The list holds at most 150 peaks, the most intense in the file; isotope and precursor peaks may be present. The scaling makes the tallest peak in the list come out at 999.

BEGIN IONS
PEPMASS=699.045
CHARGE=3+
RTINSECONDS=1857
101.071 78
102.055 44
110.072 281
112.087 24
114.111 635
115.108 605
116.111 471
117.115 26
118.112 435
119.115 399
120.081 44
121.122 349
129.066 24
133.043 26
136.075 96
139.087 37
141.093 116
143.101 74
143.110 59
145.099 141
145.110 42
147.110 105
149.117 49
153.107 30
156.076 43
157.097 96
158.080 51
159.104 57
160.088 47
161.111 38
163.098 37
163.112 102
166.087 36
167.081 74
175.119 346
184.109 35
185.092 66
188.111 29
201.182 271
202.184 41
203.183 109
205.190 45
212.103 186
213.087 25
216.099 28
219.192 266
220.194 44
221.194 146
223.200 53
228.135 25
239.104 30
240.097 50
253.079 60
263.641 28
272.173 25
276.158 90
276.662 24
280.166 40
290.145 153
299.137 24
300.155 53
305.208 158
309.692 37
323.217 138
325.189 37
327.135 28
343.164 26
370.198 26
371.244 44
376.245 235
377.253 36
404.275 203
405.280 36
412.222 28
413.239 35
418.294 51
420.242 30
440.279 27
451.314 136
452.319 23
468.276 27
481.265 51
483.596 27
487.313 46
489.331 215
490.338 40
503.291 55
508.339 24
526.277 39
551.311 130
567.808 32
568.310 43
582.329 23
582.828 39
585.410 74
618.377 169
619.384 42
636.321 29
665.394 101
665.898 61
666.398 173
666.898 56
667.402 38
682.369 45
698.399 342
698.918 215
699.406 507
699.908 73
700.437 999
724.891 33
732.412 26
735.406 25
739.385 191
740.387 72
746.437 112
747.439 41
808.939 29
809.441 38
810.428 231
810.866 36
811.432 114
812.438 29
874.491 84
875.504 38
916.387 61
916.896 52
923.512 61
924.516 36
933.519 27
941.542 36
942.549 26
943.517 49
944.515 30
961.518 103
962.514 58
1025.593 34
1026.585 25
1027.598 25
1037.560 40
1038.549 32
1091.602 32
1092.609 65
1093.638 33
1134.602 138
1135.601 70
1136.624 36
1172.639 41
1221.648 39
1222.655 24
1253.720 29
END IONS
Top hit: [iTRAQ8plex]-AIEQQSPNIAGGVHVDR (confident, 99%)
Modified residues: an iTRAQ 8-plex tag on the N-terminus | Molecular formula: C82[13C]7H147N28[15N]O29 | Calculated mass: 2094.1125 Da | Matched intensity: 44% | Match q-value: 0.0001 | Source protein: S-adenosylmethionine synthase (C7M84_003584, A0A3R7MAV7) | Position in protein: 113-129
Explained peaks: imm(Q) = 101.07 | imm(E) = 102.06 | imm(H) = 110.07 | imm(R-17) = 112.09 | reporter ion = 114.11 | reporter ion = 115.11 | reporter ion = 116.11 | reporter ion = 117.12 | reporter ion = 118.11 | reporter ion = 119.12 | reporter ion = 121.12 | y1 = 175.12 | y4^2+ = 263.64 | y2 = 290.15 | internal SPN = 299.14 | internal PNI = 325.19 | y7^2+ = 370.20 | b1 = 376.25 | internal SPNI = 412.22 | b2 = 489.33 | b2 isotope = 490.34 | y4 = 526.28 | y11^2+ = 567.81 | y11^2+ isotope = 568.31 | b3 = 618.38 | b3 isotope = 619.38 | y6 = 682.37 | y7 = 739.39 | y7 isotope = 740.39 | b4 = 746.44 | b4 isotope = 747.44 | y8 = 810.43 | y8 isotope = 811.43 | y8 2nd isotope = 812.44 | b5 = 874.49 | y9 = 923.51 | y9 isotope = 924.52 | b6-18 = 943.52 | b6-18 isotope = 944.52 | b6 = 961.52 | b6 isotope = 962.51 | y10 = 1037.56 | y11 = 1134.60 | y11 isotope = 1135.60 | b8 = 1172.64 | y12 = 1221.65 | y12 isotope = 1222.66

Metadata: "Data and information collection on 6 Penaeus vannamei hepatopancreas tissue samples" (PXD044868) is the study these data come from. Derived from Penaeus vannamei. Recorded for this sample: material: hepatopancreas; treatment: white spot syndrome virus infection; time: 12 h post infection. Proteolytic enzyme: trypsin. Spectra were acquired on Q Exactive HF.